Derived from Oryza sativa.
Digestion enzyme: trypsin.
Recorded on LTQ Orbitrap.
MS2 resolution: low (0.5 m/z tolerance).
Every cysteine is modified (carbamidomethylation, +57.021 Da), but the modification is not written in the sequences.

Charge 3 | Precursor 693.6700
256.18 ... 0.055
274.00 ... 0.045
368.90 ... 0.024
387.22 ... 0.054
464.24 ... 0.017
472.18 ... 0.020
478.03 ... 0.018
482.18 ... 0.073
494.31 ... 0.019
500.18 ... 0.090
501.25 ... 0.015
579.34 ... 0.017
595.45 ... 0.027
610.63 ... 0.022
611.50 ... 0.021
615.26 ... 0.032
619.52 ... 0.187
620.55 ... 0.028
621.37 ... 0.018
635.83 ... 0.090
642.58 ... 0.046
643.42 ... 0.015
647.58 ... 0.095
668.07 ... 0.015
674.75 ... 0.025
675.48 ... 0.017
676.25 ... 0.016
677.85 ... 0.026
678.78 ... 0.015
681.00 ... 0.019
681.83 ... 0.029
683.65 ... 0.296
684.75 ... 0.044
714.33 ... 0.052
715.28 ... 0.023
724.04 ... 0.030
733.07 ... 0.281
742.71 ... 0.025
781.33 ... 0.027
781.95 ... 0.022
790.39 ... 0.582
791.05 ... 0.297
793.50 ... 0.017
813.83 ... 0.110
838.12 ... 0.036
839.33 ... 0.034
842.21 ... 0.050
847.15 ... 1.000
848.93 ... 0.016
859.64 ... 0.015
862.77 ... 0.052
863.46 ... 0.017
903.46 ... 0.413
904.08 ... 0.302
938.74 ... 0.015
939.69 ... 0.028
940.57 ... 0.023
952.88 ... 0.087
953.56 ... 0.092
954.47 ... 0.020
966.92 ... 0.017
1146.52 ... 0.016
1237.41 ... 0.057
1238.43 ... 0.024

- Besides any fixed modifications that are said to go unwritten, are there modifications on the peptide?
  No, nothing to report.

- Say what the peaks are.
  {"b3": 274.00, "b4": 387.22, "b5-H2O": 482.18, "b5": 500.18, "b5 M+1": 501.25, "b6": 615.26, "y10(2+)": 619.52, "y16(3+)": 635.83, "y11(2+)": 683.65, "b7": 714.33, "b7 M+1": 715.28, "y12(2+)": 733.07, "b13(2+)": 742.71, "y13-H2O(2+)": 781.33, "y13(2+)": 790.39, "y14(2+)": 847.15, "y15(2+)": 903.46, "y16(2+)": 952.88, "y10": 1237.41, "y10 M+1": 1238.43}

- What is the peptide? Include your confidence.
  SSVLLDVKPWDDETDMTK
Estimated probability: 99%